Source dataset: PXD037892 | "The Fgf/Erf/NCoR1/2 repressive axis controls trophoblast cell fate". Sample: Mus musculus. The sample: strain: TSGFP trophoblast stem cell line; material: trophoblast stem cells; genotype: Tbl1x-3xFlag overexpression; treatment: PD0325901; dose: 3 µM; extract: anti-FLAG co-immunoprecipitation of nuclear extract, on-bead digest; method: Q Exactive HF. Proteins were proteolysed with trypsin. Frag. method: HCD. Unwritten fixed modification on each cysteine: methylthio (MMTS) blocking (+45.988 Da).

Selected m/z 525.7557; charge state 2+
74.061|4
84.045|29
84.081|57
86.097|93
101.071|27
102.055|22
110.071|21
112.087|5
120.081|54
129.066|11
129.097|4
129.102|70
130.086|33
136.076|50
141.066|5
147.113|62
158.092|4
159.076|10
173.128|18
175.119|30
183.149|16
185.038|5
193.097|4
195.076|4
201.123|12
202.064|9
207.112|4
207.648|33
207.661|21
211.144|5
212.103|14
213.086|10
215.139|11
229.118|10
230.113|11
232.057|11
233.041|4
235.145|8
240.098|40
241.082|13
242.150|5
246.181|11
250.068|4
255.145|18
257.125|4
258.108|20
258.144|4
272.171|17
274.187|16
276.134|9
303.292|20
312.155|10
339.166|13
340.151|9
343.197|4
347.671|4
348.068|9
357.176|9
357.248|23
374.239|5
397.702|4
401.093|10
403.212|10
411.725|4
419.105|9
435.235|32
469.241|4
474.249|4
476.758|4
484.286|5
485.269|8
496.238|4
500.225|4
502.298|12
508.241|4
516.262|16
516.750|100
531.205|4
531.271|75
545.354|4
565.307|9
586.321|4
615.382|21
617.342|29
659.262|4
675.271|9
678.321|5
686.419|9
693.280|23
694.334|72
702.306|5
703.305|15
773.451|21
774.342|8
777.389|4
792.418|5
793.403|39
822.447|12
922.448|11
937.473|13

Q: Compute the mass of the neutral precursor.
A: Using (m/z − 1.00728) × 2, the mass is 1049.497 Da.

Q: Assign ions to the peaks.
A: 147.113 y1 +K, 246.181 y2 +V, 374.239 y3 +Q, 502.298 y4 +Q, 615.382 y5 +L, 686.419 y6 +A, 773.451 y7 +S, 922.448 y8 +C, 129.102 y1-H2O, 130.086 y1-NH3, 484.286 y4-H2O, 485.269 y4-NH3, 348.068 b3-NH3, 419.105 b4-NH3, 531.205 b5-H2O, 659.262 b6-H2O, 101.071 a1, 250.068 a2, 516.750 parent-H2O 2+, 84.045 Q-NH3 immonium, 84.081 K-NH3 immonium, 86.097 L/I immonium

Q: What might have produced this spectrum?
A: QCSALQQVK
P(correct): 0.99

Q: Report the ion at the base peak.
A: You are looking at parent-H2O 2+ at m/z 516.750, which corresponds to the whole peptide after loss of water.